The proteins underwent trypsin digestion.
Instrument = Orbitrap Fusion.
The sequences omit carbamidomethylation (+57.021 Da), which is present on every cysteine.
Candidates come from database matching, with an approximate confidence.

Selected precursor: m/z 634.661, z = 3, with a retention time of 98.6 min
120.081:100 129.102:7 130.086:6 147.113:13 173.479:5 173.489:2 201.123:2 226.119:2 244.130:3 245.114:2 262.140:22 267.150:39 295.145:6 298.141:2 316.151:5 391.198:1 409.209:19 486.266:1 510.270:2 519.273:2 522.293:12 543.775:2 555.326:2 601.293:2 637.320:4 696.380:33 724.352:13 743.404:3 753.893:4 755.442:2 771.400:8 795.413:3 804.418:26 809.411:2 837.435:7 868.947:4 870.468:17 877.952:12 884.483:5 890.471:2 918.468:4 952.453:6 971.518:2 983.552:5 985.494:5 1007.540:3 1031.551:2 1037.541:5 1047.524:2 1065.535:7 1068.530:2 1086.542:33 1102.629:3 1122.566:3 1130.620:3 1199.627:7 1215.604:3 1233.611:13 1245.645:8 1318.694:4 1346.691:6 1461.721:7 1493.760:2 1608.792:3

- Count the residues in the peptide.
  16 residues in total.

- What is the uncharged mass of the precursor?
  Mass (neutral) 1900.961 Da, computed as (m/z − 1.00728) × 3.

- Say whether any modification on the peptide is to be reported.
  No, none.

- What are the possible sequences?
  FFTDLRDGIISDIFDK (confident)

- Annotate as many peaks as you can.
  imm. F (120.081); a2 (267.150); y12^2 (696.380); y14^2 (804.418); y2 (262.140); y3 (409.209); y6 (724.352); y1 (147.113); y15^2 (877.952); y4 (522.293); y7 (837.435); b9 (1065.535); y1-H2O (129.102); y1-NH3 (130.086); b8 (952.453); b2 (295.145); a9 (1037.541); internal ISD (316.151); y13^2 (753.893); y5 (637.320); y15-H2O^2 (868.947); y2-H2O (244.130); y14-H2O^2 (795.413); y10 (1122.566); y9 (1007.540); b9-H2O (1047.524); b13 (1493.760); internal IS (201.123); y2-NH3 (245.114); internal ISD-H2O (298.141); y3-H2O (391.198); internal TDLR (486.266)

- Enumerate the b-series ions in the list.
  b2, b8, b9 and b13.

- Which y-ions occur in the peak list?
  y1, y2, y3, y4, y5, y6, y7, y9, y10, y12, y13, y14 and y15.

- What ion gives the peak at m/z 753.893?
  The identity of the m/z 753.893 peak is y13^2: the last 13 residues (DLRDGIISDIFDK), charge 2+.